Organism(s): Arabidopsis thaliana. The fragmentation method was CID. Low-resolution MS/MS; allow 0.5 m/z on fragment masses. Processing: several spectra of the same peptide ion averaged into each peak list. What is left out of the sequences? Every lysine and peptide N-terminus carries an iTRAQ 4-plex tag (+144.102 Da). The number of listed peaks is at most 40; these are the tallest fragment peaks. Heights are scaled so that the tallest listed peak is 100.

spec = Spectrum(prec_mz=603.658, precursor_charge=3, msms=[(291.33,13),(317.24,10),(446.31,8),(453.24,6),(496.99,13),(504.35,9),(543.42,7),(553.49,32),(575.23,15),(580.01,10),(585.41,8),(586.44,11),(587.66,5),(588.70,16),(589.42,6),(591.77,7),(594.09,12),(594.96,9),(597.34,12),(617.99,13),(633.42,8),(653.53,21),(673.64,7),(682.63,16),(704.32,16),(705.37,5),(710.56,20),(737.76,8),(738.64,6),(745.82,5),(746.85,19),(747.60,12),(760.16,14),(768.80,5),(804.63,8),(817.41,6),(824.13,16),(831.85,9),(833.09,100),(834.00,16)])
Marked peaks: y1 291.33 | y3 504.35 | y4 633.42 | y6²⁺ 496.99 | y7²⁺ 553.49 | y8²⁺ 617.99 | y9²⁺ 682.63 | y10²⁺ 746.85 | y11²⁺ 804.63 | b3 446.31 | b4 575.23 | b5 704.32 | b6 817.41 | b8²⁺ 588.70 | b9²⁺ 653.53 | b10²⁺ 710.56 | b11²⁺ 760.16 | b8-H2O²⁺ 580.01 | b2 or y4²⁺ 317.24 | b5 iso1 705.37
Ranked matches:
  GDEEELSKENVK (near certain)
Intensity explained: 51%
Protein's organism: Arabidopsis thaliana
Residues the ladder does not order: S7-K8